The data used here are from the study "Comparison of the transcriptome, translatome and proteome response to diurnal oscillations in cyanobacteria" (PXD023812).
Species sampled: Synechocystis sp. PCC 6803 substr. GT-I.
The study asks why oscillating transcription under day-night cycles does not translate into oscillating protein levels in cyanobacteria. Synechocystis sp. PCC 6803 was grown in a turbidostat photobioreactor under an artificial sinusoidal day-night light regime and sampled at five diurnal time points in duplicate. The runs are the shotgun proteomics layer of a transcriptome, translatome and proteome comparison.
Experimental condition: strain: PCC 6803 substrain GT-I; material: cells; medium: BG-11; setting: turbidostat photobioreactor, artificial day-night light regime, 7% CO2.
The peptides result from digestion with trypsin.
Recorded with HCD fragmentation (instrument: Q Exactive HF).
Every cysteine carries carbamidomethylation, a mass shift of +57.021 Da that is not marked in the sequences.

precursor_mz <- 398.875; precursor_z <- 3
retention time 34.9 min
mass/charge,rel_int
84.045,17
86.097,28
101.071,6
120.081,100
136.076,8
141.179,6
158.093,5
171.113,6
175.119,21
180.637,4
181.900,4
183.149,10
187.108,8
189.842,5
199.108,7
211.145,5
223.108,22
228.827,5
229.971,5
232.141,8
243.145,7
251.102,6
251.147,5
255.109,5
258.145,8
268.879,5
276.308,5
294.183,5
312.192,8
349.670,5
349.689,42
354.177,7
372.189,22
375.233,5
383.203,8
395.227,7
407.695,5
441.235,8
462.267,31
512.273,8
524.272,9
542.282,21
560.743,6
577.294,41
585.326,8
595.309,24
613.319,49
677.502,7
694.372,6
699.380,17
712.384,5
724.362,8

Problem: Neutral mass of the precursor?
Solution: The calculation (m/z − 1.00728) × 3 returns 1193.603 Da.

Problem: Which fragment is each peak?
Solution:
175.119 y1 +R
375.233 y3 +SL
462.267 y4 +S
577.294 y5 +D
724.362 y6 +F
372.189 b4
158.093 y1-NH3
354.177 b4-H2O
84.045 immonium Q-NH3
86.097 immonium L/I
101.071 immonium Q
120.081 immonium F

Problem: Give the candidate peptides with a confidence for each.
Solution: VGSQVFDSSLR (prob. 99%)

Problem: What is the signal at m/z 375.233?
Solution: mz=375.233; ion=y3; description=the last 3 residues (SLR), charge 1+